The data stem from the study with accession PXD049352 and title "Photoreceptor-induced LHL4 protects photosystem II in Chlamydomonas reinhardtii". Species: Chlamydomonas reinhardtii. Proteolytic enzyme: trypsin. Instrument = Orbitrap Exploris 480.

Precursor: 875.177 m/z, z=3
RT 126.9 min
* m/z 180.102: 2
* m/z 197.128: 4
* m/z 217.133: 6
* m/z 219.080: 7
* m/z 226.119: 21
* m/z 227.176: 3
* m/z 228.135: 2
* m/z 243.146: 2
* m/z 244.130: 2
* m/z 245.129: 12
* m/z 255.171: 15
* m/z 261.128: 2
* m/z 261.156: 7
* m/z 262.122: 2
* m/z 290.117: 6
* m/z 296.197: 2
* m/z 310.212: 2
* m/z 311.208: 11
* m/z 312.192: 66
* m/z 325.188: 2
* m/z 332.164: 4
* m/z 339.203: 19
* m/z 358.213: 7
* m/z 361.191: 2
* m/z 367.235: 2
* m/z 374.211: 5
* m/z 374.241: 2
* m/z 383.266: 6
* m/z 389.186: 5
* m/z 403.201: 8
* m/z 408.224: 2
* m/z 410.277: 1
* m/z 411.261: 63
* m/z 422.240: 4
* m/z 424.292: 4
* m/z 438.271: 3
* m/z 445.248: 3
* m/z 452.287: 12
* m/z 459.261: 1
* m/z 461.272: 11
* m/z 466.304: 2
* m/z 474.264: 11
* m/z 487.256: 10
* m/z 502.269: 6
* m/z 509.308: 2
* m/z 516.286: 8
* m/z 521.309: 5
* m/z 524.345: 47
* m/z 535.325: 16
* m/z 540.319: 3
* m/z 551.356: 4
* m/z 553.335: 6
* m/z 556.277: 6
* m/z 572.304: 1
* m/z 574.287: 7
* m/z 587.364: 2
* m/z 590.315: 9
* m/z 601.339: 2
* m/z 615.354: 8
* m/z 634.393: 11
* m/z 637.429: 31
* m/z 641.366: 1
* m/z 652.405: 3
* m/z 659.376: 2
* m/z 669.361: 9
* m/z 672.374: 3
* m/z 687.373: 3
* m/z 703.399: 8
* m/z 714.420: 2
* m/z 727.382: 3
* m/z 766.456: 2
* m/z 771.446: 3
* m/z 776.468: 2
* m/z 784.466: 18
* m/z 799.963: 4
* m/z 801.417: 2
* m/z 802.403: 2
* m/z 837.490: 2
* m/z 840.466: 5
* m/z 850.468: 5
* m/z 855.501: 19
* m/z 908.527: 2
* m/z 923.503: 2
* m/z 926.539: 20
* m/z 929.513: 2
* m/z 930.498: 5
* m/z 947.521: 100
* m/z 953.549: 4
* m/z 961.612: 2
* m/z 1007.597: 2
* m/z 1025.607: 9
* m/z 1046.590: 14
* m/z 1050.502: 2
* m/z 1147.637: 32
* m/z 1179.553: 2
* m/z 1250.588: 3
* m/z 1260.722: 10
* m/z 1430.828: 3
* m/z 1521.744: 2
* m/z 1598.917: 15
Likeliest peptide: (fo)-LLGVLLM(ox)AAVPAGLITVPFIESINK [0.90]
Modified residues: formylation on the N-terminus and oxidation on M7; Formula: C123H207N27O33S; Cleavages seen: 20 of 24; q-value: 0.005; Source protein: Cytochrome b6-f complex subunit 4 (petD, P23230); Organism: Chlamydomonas reinhardtii
Ion assignments: 197.128: int. VP, 217.133: int. PF-CO, 219.080: int. M(ox)A, 226.119: int. PAG, 227.176: a2, 228.135: int. IN, 243.146: y2-H2O, 244.130: y2-NH3, 245.129: int. PF, 255.171: b2, 261.128: int. LM(ox), 261.156: y2, 290.117: int. M(ox)AA, 312.192: b3, 325.188: int. VPAG, 332.164: int. LM(ox)A, 339.203: int. AAVP, 358.213: int. PFI, 374.211: int. LLM(ox), 374.241: y3, 383.266: a4, 389.186: int. M(ox)AAV, 403.201: int. LM(ox)AA, 411.261: b4, 445.248: int. LLM(ox)A, 452.287: int. PAGLI, 461.272: y4, 474.264: y8++, 487.256: int. PFIE, 524.345: b5, 553.335: int. PAGLIT, 572.304: y5-H2O, 574.287: int. PFIES, 590.315: y5, 637.429: b6, 687.373: int. PFIESI, 703.399: y6, 766.456: b7-H2O, 771.446: y22+++, 784.466: b7, 799.963: y15++, 837.490: b8-H2O, 850.468: y7, 855.501: b8, 908.527: b9-H2O, 926.539: b9, 929.513: y8-H2O, 930.498: y8-NH3, 947.521: y8, 961.612: b10-CH4SO, 1007.597: b10-H2O, 1025.607: b10, 1046.590: y9, 1147.637: y10, 1260.722: y11, 1430.828: y13, 1598.917: y15